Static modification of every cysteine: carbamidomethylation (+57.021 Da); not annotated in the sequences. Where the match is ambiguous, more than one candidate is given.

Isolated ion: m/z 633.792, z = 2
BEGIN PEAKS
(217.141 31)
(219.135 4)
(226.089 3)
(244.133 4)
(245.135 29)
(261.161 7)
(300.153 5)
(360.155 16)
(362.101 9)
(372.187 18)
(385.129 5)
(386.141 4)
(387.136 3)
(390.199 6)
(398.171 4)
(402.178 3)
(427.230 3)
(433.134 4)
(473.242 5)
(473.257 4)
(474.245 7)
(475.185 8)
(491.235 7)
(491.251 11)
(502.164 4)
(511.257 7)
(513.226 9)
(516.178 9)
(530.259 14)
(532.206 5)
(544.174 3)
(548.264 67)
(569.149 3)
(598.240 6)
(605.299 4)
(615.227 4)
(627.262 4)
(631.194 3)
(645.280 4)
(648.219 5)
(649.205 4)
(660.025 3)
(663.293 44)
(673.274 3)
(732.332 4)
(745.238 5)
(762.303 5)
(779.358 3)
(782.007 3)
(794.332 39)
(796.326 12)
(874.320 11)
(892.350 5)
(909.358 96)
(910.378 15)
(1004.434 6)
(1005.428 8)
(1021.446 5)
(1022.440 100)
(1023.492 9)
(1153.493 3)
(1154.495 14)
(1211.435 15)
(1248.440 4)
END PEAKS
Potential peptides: {"LMLDMDGTENK": 0.50, "IMLDMDGTENK": 0.50}
Ion assignments, assuming the first: a2 = 217.141; y2-NH3 = 244.133; b2 = 245.135; y2 = 261.161; int DMD = 362.101; y3-H2O = 372.187; y3 = 390.199; b4 = 473.242; int LDMD = 475.185; y4 = 491.251; y5-H2O = 530.259; y5 = 548.264; y6-H2O = 645.280; y6 = 663.293; y7 = 794.332; y8-NH3 = 892.350; y8 = 909.358; y9-H2O = 1004.434; y9-NH3 = 1005.428; y9 = 1022.440; y10 = 1153.493

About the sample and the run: Proteins were proteolysed with trypsin. These spectra were measured on timsTOF Pro.